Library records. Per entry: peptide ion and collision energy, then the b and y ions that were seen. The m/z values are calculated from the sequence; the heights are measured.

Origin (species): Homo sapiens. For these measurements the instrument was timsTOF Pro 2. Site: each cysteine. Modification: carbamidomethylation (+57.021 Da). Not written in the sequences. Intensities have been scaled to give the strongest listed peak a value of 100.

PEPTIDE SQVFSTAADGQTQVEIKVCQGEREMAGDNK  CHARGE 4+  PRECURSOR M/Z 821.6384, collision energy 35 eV
315.166|60 = b3
792.389|50 = b8
811.375|100 = y14^2+
907.416|57 = b9
1096.525|61 = y19^2+
1282.097|60 = y23^2+

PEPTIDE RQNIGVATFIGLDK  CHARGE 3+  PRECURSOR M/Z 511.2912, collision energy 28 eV
262.140|39 = y2
285.161|48 = b5^2+
285.167|8 = b2
370.214|9 = b7^2+
375.224|22 = y3
399.210|53 = b3
432.245|100 = y4
512.294|34 = b4
545.329|17 = y5
569.315|30 = b5
668.384|57 = b6
692.398|50 = y6
693.380|3 = b13^2+
739.421|57 = b7
793.445|29 = y7
840.469|27 = b8
864.483|38 = y8
963.551|18 = y9
987.537|32 = b9
1020.572|18 = y10

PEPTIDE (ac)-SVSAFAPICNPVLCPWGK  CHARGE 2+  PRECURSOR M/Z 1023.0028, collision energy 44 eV
204.134|35 = y2
387.187|29 = b4
487.266|59 = y4
647.297|49 = y5
760.381|28 = y6
815.430|41 = b8
859.449|56 = y7
956.502|100 = y8
1070.545|59 = y9
1230.576|59 = y10
1440.713|56 = y12
1511.750|59 = y13
1655.792|26 = b15
1658.818|29 = y14

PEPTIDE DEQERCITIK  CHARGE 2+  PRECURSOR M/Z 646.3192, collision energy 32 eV
260.197|39 = y2
361.245|81 = y3
373.135|20 = b3
474.329|45 = y4
502.178|24 = b4
634.359|29 = y5
658.279|26 = b5
790.460|30 = y6
818.310|19 = b6
919.503|25 = y7
931.394|38 = b7
1032.442|54 = b8
1047.562|29 = y8
1145.526|100 = b9

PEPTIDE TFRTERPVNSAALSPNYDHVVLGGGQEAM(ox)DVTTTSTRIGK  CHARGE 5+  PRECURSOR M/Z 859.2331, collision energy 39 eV
661.399|50 = y6
814.431|52 = b15^2+
855.920|100 = y16^2+
863.495|66 = y8
912.941|85 = y18^2+
964.542|58 = y9
1010.498|27 = b18^2+
1019.018|73 = y20^2+
1068.552|49 = y21^2+
1137.081|50 = y22^2+
1178.638|54 = y11

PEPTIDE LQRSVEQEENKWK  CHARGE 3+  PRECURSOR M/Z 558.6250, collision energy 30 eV
242.150|25 = b2
243.145|35 = b4^2+
288.169|21 = y4^2+
333.192|32 = y2
357.201|33 = b6^2+
398.251|24 = b3
421.230|31 = b7^2+
461.287|27 = y3
481.241|34 = y7^2+
485.283|37 = b4
545.762|34 = y8^2+
550.273|39 = b9^2+
575.330|22 = y4
584.352|65 = b5
607.294|17 = b10^2+
638.812|16 = y10^2+
671.341|33 = b11^2+
704.373|42 = y5
713.394|44 = b6
716.863|38 = y11^2+
764.381|31 = b12^2+
780.892|36 = y12^2+
833.415|100 = y6
841.453|15 = b7
961.474|19 = y7
970.495|25 = b8
1099.538|26 = b9
1213.581|13 = b10